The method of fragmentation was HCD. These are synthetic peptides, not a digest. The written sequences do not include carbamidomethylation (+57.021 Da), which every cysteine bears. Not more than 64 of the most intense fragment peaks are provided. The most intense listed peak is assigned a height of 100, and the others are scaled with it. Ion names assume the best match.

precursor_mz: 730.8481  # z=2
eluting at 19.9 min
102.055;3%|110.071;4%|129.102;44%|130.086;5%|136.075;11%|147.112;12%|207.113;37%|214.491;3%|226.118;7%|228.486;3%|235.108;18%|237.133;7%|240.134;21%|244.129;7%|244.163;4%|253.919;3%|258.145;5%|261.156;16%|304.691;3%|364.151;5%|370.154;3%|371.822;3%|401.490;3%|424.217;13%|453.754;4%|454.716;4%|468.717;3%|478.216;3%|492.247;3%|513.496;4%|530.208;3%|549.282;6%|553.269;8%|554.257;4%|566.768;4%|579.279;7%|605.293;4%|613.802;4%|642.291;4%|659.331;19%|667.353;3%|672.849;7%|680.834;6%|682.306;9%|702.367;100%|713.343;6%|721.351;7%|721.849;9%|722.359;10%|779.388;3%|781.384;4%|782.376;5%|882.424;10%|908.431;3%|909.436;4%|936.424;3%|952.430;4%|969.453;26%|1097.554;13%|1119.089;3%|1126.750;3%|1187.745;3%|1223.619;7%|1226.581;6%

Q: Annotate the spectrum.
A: {"immonium E": 102.055, "y1-H2O+": 129.102, "y1-NH3+": 130.086, "immonium Y": 136.075, "y1+": 147.112, "a2+": 207.113, "b2+": 235.108, "int. EK-H2O": 240.134, "y2-NH3+": 244.129, "int. EK": 258.145, "y2+": 261.156, "b3+": 364.151, "y3+": 424.217, "b8++": 454.716, "b4+": 492.247, "y9++": 549.282, "y4+": 553.269, "b5+": 579.279, "y10-NH3++": 605.293, "y10++": 613.802, "y5+": 682.306, "p-H2O++": 721.849, "b7+": 779.388, "y6+": 781.384, "y7+": 882.424, "b8+": 908.431, "y8-NH3+": 952.430, "y8+": 969.453, "y9+": 1097.554, "y10+": 1226.581}

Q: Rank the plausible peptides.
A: {"SFEKSTVEEYNK": "99%"}

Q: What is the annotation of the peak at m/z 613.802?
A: Peak m/z 613.802 -> y10++: the last 10 residues (EKSTVEEYNK), charge 2+.

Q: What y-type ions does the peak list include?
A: y1, y2, y3, y4, y5, y6, y7, y8, y9 and y10.